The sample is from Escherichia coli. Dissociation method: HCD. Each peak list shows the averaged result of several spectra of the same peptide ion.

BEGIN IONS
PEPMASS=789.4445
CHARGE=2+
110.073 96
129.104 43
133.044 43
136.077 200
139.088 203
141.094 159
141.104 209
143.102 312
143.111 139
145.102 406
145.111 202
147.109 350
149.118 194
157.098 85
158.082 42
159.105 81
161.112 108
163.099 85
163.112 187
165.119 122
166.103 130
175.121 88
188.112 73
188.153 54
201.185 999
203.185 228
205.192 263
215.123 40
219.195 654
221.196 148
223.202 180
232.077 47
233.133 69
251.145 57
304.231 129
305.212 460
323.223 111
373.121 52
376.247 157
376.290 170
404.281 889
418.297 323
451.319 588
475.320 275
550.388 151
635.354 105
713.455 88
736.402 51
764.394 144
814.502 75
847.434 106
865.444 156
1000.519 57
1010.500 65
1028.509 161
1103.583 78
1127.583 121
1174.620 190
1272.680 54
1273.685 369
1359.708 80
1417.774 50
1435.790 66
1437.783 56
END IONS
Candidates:
1. (+304.21)-VAC(+57.02)ETYVK(+304.21), probability 99%
Mods: an iTRAQ 8-plex tag on the N-terminus, carbamidomethylation on C3 and an iTRAQ 8-plex tag on K8 | Matched intensity: 36% | Cleavages seen: 7 of 7
Peak identities: 451.319 -> y1, 550.388 -> y2, 713.455 -> y3, 814.502 -> y4, 1103.583 -> y6, 1174.620 -> y7, 404.281 -> b1, 475.320 -> b2, 635.354 -> b3, 764.394 -> b4, 865.444 -> b5, 1028.509 -> b6, 1127.583 -> b7, 847.434 -> b5-H2O, 1010.500 -> b6-H2O, 376.290 -> a1, 736.402 -> a4, 1000.519 -> a6, 133.044 -> Imm-C(cam), 136.077 -> Imm-Y, 305.212 -> whole tag